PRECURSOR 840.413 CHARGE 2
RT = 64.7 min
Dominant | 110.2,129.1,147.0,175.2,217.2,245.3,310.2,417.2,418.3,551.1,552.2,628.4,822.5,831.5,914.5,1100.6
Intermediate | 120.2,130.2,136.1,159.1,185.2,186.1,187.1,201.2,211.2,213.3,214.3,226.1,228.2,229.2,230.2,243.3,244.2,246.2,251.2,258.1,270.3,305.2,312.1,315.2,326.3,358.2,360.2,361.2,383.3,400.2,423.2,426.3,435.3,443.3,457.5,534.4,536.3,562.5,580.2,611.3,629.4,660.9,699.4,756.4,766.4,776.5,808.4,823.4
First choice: [Delta:H(2)C(2)]-AFDGYWGTKPQIDR
P(correct): 0.85
Modified residues: an acetaldehyde adduct on the N-terminus
Theoretical neutral mass: 1678.8104 Da
Share of listed intensity explained: 42%
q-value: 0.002
Peak annotations:
| m/z | ion |
|---|---|
| 417.2 | b(4) |
| 217.2 | a(2) |
| 175.2 | y(1) |
| 914.5 | y(8) |
| 628.4 | y(5) |
| 831.5 | precursor-H2O^2 |
| 245.3 | b(2) |
| 1100.6 | y(9) |
| 551.1 | y(9)^2 |
| 136.1 | immonium Y |
| 660.9 | y(11)^2 |
| 360.2 | b(3) |
| 120.2 | immonium F |
| 580.2 | b(5) |
| 766.4 | b(6) |
| 611.3 | y(5)-NH3 |
| 756.4 | y(6) |
| 159.1 | immonium W |
| 228.2 | b(2)-NH3 |
| 629.4 | y(5) isotope |

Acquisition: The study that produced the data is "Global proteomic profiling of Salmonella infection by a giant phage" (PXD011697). Sample conditions: organism: Salmonella enterica serovar Typhimurium; material: cells; medium: M9CA medium with glucose. Proteins were proteolysed with trypsin. Acquisition instrument: Orbitrap Fusion Lumos. Expect fragment mass errors of up to 0.5 m/z.